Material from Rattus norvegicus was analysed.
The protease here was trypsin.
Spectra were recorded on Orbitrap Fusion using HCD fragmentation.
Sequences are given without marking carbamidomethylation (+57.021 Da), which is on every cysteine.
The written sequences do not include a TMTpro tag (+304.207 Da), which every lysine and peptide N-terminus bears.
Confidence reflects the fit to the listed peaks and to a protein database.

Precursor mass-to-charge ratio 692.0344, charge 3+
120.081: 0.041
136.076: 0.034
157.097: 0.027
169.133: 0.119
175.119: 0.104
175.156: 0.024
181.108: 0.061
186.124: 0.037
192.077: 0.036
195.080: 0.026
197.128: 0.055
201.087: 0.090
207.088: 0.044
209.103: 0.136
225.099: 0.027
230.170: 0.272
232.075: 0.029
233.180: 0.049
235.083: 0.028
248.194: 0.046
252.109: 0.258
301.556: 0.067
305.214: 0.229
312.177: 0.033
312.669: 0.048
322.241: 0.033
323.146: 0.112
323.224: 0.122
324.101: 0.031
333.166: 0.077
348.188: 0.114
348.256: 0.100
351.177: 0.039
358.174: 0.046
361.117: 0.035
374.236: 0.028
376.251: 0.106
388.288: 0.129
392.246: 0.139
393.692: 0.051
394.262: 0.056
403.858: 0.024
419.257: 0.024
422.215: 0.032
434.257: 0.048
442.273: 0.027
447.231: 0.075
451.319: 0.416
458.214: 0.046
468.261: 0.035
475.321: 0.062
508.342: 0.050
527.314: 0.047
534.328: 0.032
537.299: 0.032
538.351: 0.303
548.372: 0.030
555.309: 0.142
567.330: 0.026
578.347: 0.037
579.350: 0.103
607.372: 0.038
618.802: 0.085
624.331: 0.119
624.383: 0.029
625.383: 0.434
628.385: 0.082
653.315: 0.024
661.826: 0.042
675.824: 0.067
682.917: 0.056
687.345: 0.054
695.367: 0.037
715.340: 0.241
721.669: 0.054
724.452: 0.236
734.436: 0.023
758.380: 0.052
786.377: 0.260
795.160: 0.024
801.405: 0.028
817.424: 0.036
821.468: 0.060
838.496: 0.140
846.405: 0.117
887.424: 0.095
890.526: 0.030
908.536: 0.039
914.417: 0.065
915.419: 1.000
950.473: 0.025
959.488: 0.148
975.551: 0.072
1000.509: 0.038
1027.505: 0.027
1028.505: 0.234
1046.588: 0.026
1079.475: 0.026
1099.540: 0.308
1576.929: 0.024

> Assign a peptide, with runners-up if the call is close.
SYCAEIAHNVSSK - 0.99

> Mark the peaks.
136.076 imm(Y)
181.108 int. AH-CO
201.087 int. AE
209.103 int. AH
232.075 int. CA
252.109 int. HN
305.214 cleaved tag
323.146 int. AHN
324.101 int. YC
351.177 int. HNV
361.117 int. CAE
392.246 b1
422.215 int. AHNV
451.319 y1
527.314 a2
537.299 b2-H2O
538.351 y2
555.309 b2
607.372 y3-H2O
618.802 b8^2+
625.383 y3
675.824 b9^2+
687.345 a3
715.340 b3
724.452 y4
758.380 a4
786.377 b4
821.468 y5-NH3
838.496 y5
887.424 a5
915.419 b5
975.551 y6
1000.509 a6
1028.505 b6
1046.588 y7
1099.540 b7